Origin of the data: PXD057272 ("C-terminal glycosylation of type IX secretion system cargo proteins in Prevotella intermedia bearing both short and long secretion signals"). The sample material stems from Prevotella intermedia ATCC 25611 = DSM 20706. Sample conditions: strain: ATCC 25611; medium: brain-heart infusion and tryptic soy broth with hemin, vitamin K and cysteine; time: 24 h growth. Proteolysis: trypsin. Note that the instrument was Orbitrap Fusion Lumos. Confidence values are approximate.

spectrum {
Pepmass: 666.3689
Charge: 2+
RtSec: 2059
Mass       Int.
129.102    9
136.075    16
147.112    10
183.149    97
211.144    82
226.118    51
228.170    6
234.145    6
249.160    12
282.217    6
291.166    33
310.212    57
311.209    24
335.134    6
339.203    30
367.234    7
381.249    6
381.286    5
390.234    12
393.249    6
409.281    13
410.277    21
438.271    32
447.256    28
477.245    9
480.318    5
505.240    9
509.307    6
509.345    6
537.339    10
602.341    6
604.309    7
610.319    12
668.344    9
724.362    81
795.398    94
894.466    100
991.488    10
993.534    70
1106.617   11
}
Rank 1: GAPIVVAGGYGVGSK
Est. probability: 0.99
Could also be: none
Modifications: none
Chemical formula: C60H98N16O18
Mass error: -0.9 ppm
Share of listed intensity explained: 91%
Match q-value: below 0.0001
Observed mass: 1330.723 Da
Assignments:
* 129.102 = y1-H2O
* 136.075 = imm(Y)
* 147.112 = y1
* 183.149 = int. PI-CO
* 211.144 = int. PI
* 226.118 = b3
* 234.145 = y2
* 291.166 = y3
* 310.212 = int. PIV
* 311.209 = a4
* 335.134 = int. GGYG
* 339.203 = b4
* 381.249 = int. APIV
* 390.234 = y4
* 409.281 = int. PIVV
* 410.277 = a5
* 438.271 = b5
* 447.256 = y5
* 480.318 = int. PIVVA
* 509.345 = a6
* 537.339 = b6
* 602.341 = y13++
* 610.319 = y6
* 724.362 = y8
* 795.398 = y9
* 894.466 = y10
* 993.534 = y11
* 1106.617 = y12